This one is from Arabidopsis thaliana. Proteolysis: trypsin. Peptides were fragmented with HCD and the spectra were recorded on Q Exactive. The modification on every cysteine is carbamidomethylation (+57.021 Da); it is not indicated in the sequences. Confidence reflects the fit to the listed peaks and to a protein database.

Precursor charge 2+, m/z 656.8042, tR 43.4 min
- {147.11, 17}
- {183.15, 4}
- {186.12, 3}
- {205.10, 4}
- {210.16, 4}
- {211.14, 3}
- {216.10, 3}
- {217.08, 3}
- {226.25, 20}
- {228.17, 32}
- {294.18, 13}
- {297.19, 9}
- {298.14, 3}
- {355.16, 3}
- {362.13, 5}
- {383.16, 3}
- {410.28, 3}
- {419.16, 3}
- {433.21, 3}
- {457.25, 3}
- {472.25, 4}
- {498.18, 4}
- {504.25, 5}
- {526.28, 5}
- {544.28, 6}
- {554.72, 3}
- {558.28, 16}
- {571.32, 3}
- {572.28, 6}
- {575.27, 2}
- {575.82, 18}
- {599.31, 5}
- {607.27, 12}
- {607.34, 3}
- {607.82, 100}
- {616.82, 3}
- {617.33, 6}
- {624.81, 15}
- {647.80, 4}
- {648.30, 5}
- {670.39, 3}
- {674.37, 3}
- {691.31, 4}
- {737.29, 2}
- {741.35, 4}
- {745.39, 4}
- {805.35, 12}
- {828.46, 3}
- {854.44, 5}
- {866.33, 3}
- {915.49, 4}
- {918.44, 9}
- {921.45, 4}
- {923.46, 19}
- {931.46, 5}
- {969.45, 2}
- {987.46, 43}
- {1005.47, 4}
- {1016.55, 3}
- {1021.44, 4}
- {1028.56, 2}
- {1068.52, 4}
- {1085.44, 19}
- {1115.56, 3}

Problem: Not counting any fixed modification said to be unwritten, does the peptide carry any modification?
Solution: Yes. To report: phosphorylation on S3 and oxidation on M6.

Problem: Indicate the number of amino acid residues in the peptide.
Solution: Residue count: 10.

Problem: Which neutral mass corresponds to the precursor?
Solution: It comes to 1311.594 Da, via (m/z − 1.00728) × 2.

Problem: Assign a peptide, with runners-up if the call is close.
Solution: VKS(+79.97)INM(+15.99)SYFK 99%

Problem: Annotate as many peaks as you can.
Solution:
| m/z | ion |
|---|---|
| 147.11 | y1 |
| 294.18 | y2 |
| 457.25 | y3 |
| 544.28 | y4 |
| 691.31 | y5 |
| 805.35 | y6 |
| 918.44 | y7 |
| 1085.44 | y8 |
| 607.27 | y9^2 |
| 228.17 | b2 |
| 741.35 | y6-CH4SO |
| 854.44 | y7-CH4SO |
| 987.46 | y8-H3PO4 |
| 1021.44 | y8-CH4SO |
| 1115.56 | y9-H3PO4 |
| 558.28 | y9-H3PO4^2 |
| 575.27 | y9-CH4SO^2 |
| 210.16 | b2-H2O |
| 211.14 | b2-NH3 |
| 297.19 | b3-H3PO4 |
| 410.28 | b4-H3PO4 |
| 921.45 | b8-H3PO4 |
| 1068.52 | b9-H3PO4 |
| 607.82 | prec-H3PO4^2 |
| 624.81 | prec-CH4SO^2 |
| 647.80 | prec-H2O^2 |
| 648.30 | prec-NH3^2 |

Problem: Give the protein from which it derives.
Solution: Pathogen-associated molecular patterns-induced protein A70 (A70, F4K956), residues 118 to 127 (other genes whose proteins hold it: 3).

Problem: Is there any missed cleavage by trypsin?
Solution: Yes; the enzyme missed 1, after K2.